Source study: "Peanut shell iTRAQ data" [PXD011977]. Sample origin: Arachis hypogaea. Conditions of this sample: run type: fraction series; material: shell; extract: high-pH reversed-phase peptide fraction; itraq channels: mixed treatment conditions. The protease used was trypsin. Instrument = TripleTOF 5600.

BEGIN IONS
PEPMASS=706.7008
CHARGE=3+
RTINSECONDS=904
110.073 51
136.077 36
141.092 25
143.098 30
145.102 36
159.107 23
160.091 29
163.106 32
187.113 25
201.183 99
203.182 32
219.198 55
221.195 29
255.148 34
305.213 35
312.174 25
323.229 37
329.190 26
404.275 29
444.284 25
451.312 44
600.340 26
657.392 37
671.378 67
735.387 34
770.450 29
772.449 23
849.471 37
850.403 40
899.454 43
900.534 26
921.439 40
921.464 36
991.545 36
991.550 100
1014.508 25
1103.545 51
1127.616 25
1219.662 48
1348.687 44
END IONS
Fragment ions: 329.190 [y3]; 600.340 [y6]; 671.378 [y7]; 770.450 [y8]; 1014.508 [y10]; 1127.616 [y11]; 991.545 [b6]; 1219.662 [b8]; 1348.687 [b9]; 255.148 [y2-NH3]; 312.174 [y3-NH3]; 657.392 [b3-NH3]; 305.213 [tag ion]
Best match: (itraq8)-RVNTTDLN(deam)EVASAIGPR
Est. probability: 90%
Modifications: an iTRAQ 8-plex tag on the N-terminus and deamidation on N8 | Theoretical neutral mass: 2117.1383 Da | Explained intensity: 30% | Backbone bonds with an ion: 7 of 16 | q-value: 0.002 | Source protein: Cystathionine beta-lyase, chloroplastic (Ahy_A06g026877, A0A445CM19) | Residues: 282-298 | Protein's organism: Arachis hypogaea | Residues the ladder does not order: R1-D6, S12-I14, G15-R17